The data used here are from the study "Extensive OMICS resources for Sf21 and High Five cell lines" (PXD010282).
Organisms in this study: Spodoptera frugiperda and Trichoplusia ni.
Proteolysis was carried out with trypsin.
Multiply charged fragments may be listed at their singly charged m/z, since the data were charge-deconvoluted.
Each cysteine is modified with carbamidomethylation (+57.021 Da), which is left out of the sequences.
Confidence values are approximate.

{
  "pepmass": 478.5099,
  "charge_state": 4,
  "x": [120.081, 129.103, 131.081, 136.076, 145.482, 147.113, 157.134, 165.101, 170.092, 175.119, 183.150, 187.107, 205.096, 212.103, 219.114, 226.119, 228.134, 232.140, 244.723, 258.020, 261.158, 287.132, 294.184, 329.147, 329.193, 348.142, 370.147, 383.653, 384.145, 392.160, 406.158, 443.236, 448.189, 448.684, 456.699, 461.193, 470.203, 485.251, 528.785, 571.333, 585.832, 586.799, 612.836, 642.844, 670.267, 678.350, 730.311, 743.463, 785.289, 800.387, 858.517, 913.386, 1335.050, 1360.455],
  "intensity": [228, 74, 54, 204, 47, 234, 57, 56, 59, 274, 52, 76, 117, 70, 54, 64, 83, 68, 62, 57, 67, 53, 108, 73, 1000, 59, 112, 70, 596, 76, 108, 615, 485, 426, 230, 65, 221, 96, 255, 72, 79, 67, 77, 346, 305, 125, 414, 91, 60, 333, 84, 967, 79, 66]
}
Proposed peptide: VRNDKPQFALDALNPGR, almost certain, 99%
PTMs: none
Elemental formula: C83H135N27O25
Explained intensity: 31%
Protein match: Nephrin-like (LOC113492457, A0A7E5VBP1)
Position in protein: 612-628
Taxon: Trichoplusia ni
Residues whose order the peaks leave open: V1-D4, K5-A9, L10-D11
Fragment ions:
b2-NH3++ 120.081
y3++ 165.101
y1 175.119
y2 232.140
y3 329.193
y4 443.236
b4 485.251
b9++ 528.785
b11++ 642.844
b12++ 678.350